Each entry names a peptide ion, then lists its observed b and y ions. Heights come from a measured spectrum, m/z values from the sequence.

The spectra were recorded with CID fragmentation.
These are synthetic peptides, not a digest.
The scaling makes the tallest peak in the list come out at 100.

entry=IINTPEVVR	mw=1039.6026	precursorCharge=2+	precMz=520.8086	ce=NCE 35
peak 227.175 / 27 (b2)
peak 274.187 / 3 (y2)
peak 300.179 / 15 (y5^2)
peak 341.218 / 8 (b3)
peak 407.725 / 4 (y7^2)
peak 442.266 / 23 (b4)
peak 464.267 / 3 (y8^2)
peak 502.298 / 1 (y4)
peak 599.351 / 44 (y5)
peak 700.399 / 15 (y6)
peak 814.442 / 100 (y7)
peak 866.498 / 1 (b8)
peak 927.526 / 1 (y8)

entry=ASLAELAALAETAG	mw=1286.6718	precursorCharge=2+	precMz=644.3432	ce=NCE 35
peak 248.124 / 5 (y3)
peak 272.160 / 3 (b3)
peak 343.198 / 4 (b4)
peak 377.167 / 21 (y4)
peak 448.204 / 68 (y5)
peak 472.240 / 17 (b5)
peak 561.288 / 79 (y6)
peak 585.324 / 31 (b6)
peak 632.325 / 36 (y7)
peak 656.361 / 17 (b7)
peak 703.362 / 29 (y8)
peak 727.398 / 69 (b8)
peak 816.446 / 29 (y9)
peak 840.483 / 100 (b9)
peak 911.520 / 48 (b10)
peak 945.489 / 5 (y10)
peak 1016.526 / 1 (y11)
peak 1040.562 / 12 (b11)
peak 1141.610 / 5 (b12)

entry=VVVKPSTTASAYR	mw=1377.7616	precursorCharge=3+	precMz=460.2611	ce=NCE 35
peak 199.144 / 17 (b2)
peak 248.629 / 3 (y4^2)
peak 284.148 / 5 (y5^2)
peak 298.213 / 2 (b3)
peak 334.672 / 4 (y6^2)
peak 338.182 / 8 (y2)
peak 356.224 / 1 (b7^2)
peak 385.196 / 1 (y7^2)
peak 406.747 / 9 (b8^2)
peak 409.219 / 10 (y3)
peak 428.712 / 2 (y8^2)
peak 442.266 / 16 (b9^2)
peak 477.238 / 4 (y9^2)
peak 485.782 / 6 (b10^2)
peak 496.251 / 32 (y4)
peak 521.301 / 2 (b11^2)
peak 541.285 / 4 (y10^2)
peak 567.289 / 11 (y5)
peak 590.820 / 100 (y11^2)
peak 640.354 / 5 (y12^2)
peak 668.336 / 3 (y6)
peak 711.440 / 5 (b7)
peak 812.488 / 4 (b8)
peak 883.525 / 1 (b9)
peak 953.469 / 2 (y9)

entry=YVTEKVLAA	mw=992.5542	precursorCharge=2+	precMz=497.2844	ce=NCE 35
peak 161.092 / 4 (y2)
peak 263.139 / 33 (b2)
peak 274.176 / 2 (y3)
peak 364.187 / 4 (b3)
peak 366.219 / 3 (y7^2)
peak 417.242 / 2 (b7^2)
peak 452.761 / 26 (b8^2)
peak 621.324 / 1 (b5)
peak 630.382 / 6 (y6)
peak 720.393 / 3 (b6)
peak 731.430 / 100 (y7)
peak 833.477 / 17 (b7)
peak 904.514 / 5 (b8)

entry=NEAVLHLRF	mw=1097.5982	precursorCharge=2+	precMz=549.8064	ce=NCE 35
peak 166.086 / 12 (y1)
peak 244.093 / 40 (b2)
peak 286.669 / 7 (y4^2)
peak 315.130 / 65 (b3)
peak 322.187 / 15 (y2)
peak 332.674 / 3 (b6^2)
peak 343.211 / 9 (y5^2)
peak 389.216 / 3 (b7^2)
peak 392.745 / 7 (y6^2)
peak 414.198 / 26 (b4)
peak 428.264 / 51 (y7^2)
peak 435.271 / 31 (y3)
peak 467.267 / 76 (b8^2)
peak 492.785 / 38 (y8^2)
peak 527.282 / 34 (b5)
peak 572.330 / 71 (y4)
peak 664.341 / 15 (b6)
peak 685.414 / 100 (y5)
peak 777.425 / 10 (b7)
peak 784.483 / 46 (y6)
peak 855.520 / 41 (y7)
peak 933.526 / 10 (b8)
peak 984.562 / 37 (y8)

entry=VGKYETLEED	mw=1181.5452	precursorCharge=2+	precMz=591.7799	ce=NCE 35
peak 263.087 / 14 (y2)
peak 285.192 / 12 (b3)
peak 392.130 / 19 (y3)
peak 396.219 / 5 (b7^2)
peak 448.255 / 12 (b4)
peak 460.740 / 28 (b8^2)
peak 505.214 / 16 (y4)
peak 513.735 / 21 (y8^2)
peak 525.261 / 100 (b9^2)
peak 542.246 / 30 (y9^2)
peak 577.298 / 67 (b5)
peak 606.262 / 23 (y5)
peak 678.346 / 23 (b6)
peak 735.304 / 14 (y6)
peak 791.430 / 56 (b7)
peak 898.368 / 12 (y7)
peak 920.472 / 65 (b8)
peak 1026.463 / 7 (y8)
peak 1049.515 / 7 (b9)
peak 1083.484 / 7 (y9)

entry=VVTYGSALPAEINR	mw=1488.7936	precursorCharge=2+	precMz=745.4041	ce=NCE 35
peak 289.162 / 2 (y2)
peak 300.192 / 1 (b3)
peak 402.246 / 4 (y3)
peak 463.255 / 2 (b4)
peak 520.277 / 2 (b5)
peak 531.289 / 3 (y4)
peak 595.812 / 3 (y11^2)
peak 602.326 / 2 (y5)
peak 607.309 / 3 (b6)
peak 646.336 / 9 (y12^2)
peak 678.346 / 14 (b7)
peak 699.378 / 100 (y6)
peak 791.430 / 26 (b8)
peak 812.462 / 32 (y7)
peak 883.500 / 9 (y8)
peak 959.520 / 2 (b10)
peak 970.532 / 8 (y9)
peak 1027.553 / 15 (y10)
peak 1088.562 / 3 (b11)
peak 1190.616 / 4 (y11)
peak 1201.646 / 2 (b12)
peak 1291.664 / 3 (y12)

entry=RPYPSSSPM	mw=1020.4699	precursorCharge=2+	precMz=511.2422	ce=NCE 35
peak 247.111 / 73 (y2)
peak 254.161 / 16 (b2)
peak 334.143 / 7 (y3)
peak 388.190 / 1 (b7^2)
peak 417.224 / 10 (b3)
peak 436.717 / 14 (b8^2)
peak 601.309 / 4 (b5)
peak 605.260 / 9 (y6)
peak 688.341 / 10 (b6)
peak 768.323 / 15 (y7)
peak 775.373 / 100 (b7)

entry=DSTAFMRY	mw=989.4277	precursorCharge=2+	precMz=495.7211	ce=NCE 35
peak 182.081 / 29 (y1)
peak 203.066 / 6 (b2)
peak 304.114 / 6 (b3)
peak 338.182 / 17 (y2)
peak 375.151 / 26 (b4)
peak 394.692 / 17 (y6^2)
peak 405.184 / 26 (b7^2)
peak 469.223 / 49 (y3)
peak 522.219 / 20 (b5)
peak 616.291 / 100 (y4)
peak 653.260 / 9 (b6)
peak 687.328 / 31 (y5)
peak 788.376 / 23 (y6)
peak 809.361 / 40 (b7)